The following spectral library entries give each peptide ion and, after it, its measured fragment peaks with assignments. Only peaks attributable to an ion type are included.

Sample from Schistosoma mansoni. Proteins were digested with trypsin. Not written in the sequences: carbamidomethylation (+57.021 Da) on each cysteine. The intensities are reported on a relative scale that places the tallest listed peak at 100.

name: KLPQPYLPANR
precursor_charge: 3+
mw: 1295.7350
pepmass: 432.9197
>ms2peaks
112.087;8 <R-17 immonium>
136.076;81 <Y immonium>
175.119;55 <y1>
272.135;10 <y2-17>
289.161;12 <y2>
360.198;15 <y3>
440.224;12 <y4-17>
457.250;100 <y4>
467.298;24 <b4>
486.231;7 <PQPY internal>
570.337;10 <y5>
Match confidence: 99%

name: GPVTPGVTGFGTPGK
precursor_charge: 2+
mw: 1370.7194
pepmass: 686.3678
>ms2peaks
120.081;37 <F immonium>
127.086;49 <a2>
129.102;43 <y1-18>
130.086;58 <y1-17>
147.113;29 <y1>
155.081;100 <b2>
169.133;19 <PV-28 internal>
183.112;10 <VT-18 internal>
197.128;18 <PV internal>
201.123;40 <VT internal>
204.134;10 <y2>
226.154;25 <a3>
236.139;16 <b3-18>
254.149;38 <b3>
256.128;9 <TPG internal>
258.145;16 <GVT internal>
301.187;51 <y3>
327.202;11 <a4>
337.186;22 <b4-18>
355.197;26 <b4>
663.342;14 <y7>
746.385;16 <y8-18>
764.393;16 <y8>
920.489;8 <y10>
999.521;14 <y11-18>
1017.535;63 <y11>
Match confidence: 99%

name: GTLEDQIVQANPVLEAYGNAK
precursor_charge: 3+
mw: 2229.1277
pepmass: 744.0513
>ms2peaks
169.134;23 <PV-28 internal>
197.128;15 <PV internal>
200.103;5 <QA internal>
215.140;8 <TL internal>
218.150;6 <y2>
228.135;7 <VQ internal>
243.134;12 <LE internal>
244.093;9 <DQ internal>
254.150;12 <b3-18>
272.160;3 <b3>
314.146;7 <QAN internal>
314.170;4 <LEA internal>
315.167;3 <y3-17>
358.160;4 <LED internal>
382.209;4 <ANPV internal>
389.214;17 <y4>
486.221;6 <LEDQ internal>
552.278;27 <y5>
623.313;40 <y6>
626.276;3 <b6-18>
734.349;3 <y7-18>
739.362;12 <b7-18>
752.357;42 <y7>
757.374;11 <b7>
856.442;5 <b8>
865.442;100 <y8>
964.510;15 <y9>
1038.509;4 <b10-17>
1055.534;6 <b10>
1061.561;65 <y10>
1169.574;7 <b11>
Match confidence: 99%